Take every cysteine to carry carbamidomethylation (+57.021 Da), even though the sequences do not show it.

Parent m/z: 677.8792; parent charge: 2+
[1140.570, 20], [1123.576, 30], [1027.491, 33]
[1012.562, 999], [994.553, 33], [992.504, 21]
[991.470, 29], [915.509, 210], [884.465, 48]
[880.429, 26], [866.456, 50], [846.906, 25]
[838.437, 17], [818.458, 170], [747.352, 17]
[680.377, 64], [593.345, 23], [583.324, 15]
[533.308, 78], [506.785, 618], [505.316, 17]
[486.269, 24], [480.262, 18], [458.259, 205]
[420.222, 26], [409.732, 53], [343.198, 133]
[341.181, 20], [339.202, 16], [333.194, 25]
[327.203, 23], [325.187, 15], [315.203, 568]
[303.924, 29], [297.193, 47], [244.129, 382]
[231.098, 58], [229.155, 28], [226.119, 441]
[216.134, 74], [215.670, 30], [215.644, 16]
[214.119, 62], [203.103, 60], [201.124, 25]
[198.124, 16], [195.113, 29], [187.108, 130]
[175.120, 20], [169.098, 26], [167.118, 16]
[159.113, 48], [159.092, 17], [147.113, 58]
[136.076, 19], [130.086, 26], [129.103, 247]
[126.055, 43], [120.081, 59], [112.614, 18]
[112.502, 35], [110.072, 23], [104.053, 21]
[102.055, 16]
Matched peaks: y1 +K at 147.113; y2 +W at 333.194; y3 +F at 480.262; y4 +I at 593.345; y6 +PQ at 818.458; y6 2+ at 409.732; y7 +P at 915.509; y7 2+ at 458.259; y8 +P at 1012.562; y8 2+ at 506.785; b2 +VS at 187.108; b3 +G at 244.129; b4 +V at 343.198; y1-H2O at 129.103; y1-NH3 at 130.086; b2-H2O at 169.098; b3-H2O at 226.119; b4-H2O at 325.187; a2 at 159.113; a3 at 216.134; a4 at 315.203; internal PP-CO at 167.118; internal PP at 195.113; internal PQI at 339.202; internal SGVP at 341.181; internal PPPQ at 420.222; internal PQIF at 486.269; internal PPPQI at 533.308; internal PPQIF at 583.324; internal PPPQIF at 680.377; Imm-F at 120.081; Imm-W at 159.092
Peptide: VSGVPPPQIFWK
P(correct): 99%
Elemental formula: C67H99N15O15
Monoisotopic mass: 1353.7445 Da
Share of listed intensity explained: 84%
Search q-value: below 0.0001
Order not shown by the fragments: V1-S2, P7-Q8

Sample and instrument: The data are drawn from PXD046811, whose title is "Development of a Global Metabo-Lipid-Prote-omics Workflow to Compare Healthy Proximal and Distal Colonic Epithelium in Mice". Sample species: Mus musculus. The sample: genotype: wild type; health: healthy. Proteins were digested with trypsin. Fragment spectra were generated by HCD and measured on Q Exactive HF-X.